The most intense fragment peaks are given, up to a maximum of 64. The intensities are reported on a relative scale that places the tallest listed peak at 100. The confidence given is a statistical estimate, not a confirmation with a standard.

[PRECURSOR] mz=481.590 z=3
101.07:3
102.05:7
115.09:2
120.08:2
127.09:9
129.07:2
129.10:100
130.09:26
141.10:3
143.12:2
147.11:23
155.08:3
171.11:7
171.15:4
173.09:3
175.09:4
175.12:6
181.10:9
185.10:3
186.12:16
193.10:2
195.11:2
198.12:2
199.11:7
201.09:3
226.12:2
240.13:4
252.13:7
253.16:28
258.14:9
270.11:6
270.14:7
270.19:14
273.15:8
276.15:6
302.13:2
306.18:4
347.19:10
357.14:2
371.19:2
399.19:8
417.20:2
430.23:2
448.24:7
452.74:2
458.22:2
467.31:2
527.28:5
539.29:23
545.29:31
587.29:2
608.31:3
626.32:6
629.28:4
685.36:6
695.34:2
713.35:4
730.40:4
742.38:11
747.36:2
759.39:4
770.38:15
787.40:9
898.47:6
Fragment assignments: 102.05 imm(E), 127.09 b2-NH3²⁺, 129.10 y1-H2O, 130.09 y1-NH3, 147.11 y1, 155.08 internal-PG, 171.11 internal-PT-CO, 173.09 internal-TA, 175.12 b3-H2O²⁺, 181.10 internal-PT-H2O, 186.12 internal-GK, 199.11 internal-PT, 201.09 internal-AE, 252.13 internal-PTA-H2O, 253.16 b2-NH3, 258.14 y2-H2O, 270.11 internal-PGD, 270.14 internal-PTA, 270.19 b2, 273.15 y5²⁺, 276.15 y2, 302.13 internal-TAE, 347.19 y3, 357.14 internal-PGDS, 399.19 internal-PTAE, 430.23 y4-H2O, 448.24 y4, 452.74 y9²⁺, 527.28 y5-H2O, 539.29 b5, 545.29 y5, 587.29 y12²⁺, 608.31 b6-H2O, 626.32 b6, 685.36 a7, 695.34 b7-H2O, 713.35 b7, 730.40 y7, 742.38 a8, 770.38 b8, 898.47 b9
Potential peptides:
#1 IRPGDSSGKPTAEK: 0.99
Elemental formula: C60H103N19O22 | Share of listed intensity explained: 87% | Bonds covered: 10 of 13 | Order taken from the database: I1-R2, P3-D5

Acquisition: Digested with trypsin. How were the spectra acquired? On Q Exactive HF, using HCD.